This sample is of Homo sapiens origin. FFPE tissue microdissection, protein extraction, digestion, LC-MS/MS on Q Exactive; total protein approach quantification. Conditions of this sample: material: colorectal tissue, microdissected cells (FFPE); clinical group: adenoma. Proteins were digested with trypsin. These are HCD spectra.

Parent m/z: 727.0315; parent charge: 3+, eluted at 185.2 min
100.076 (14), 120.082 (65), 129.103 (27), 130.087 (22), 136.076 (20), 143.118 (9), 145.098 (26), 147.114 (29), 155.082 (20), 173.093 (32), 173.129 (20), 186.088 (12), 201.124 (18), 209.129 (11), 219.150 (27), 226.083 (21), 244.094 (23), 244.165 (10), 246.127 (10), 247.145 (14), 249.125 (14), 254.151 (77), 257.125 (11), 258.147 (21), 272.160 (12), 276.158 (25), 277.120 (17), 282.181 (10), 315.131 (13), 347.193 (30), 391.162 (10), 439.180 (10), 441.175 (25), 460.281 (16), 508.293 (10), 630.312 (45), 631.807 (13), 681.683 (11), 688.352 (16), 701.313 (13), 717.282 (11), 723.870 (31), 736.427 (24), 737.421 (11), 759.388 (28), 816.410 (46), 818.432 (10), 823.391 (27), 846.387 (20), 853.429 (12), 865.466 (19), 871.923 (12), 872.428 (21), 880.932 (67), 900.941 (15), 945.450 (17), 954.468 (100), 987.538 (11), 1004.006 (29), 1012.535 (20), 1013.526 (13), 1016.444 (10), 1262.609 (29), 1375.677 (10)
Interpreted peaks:
147.114 y1 +K
276.158 y2 +E
1262.609 y10
631.807 y10++
688.352 y11++ +I
723.870 y12++ +A
759.388 y13++ +A
816.410 y14++ +N
880.932 y15++ +E
954.468 y16++ +F
1004.006 y17++ +V
173.093 b2 +AT
272.160 b3 +V
129.103 y1-H2O
130.087 y1-NH3
258.147 y2-H2O
871.923 y15-H2O++
155.082 b2-H2O
254.151 b3-H2O
145.098 a2
244.165 a3
173.129 int. TV-CO
186.088 int. NA
201.124 int. TV
219.150 int. VF-CO
226.083 int. EN-H2O
244.094 int. EN
247.145 int. VF
249.125 int. FE-CO
257.125 int. NAA
277.120 int. FE
315.131 int. ENA
391.162 int. FEN
120.082 immonium F
872.428 y15-H2O++ isotope
Candidate peptides:
1. ATVFENAAIC[Carbamidomethyl]DEIARLEEK - 99%
Modifications: carbamidomethylation on C10
Elemental formula: C93H151N25O33S
Calculated mass: 2178.0627 Da
Error: +4.6 ppm
Cleavages seen: 10 of 18
From protein: Transforming growth factor beta regulator 1 (TBRG1, Q3YBR2)
Protein's organism: Homo sapiens
Order taken from the database: A1-T2, C10-E17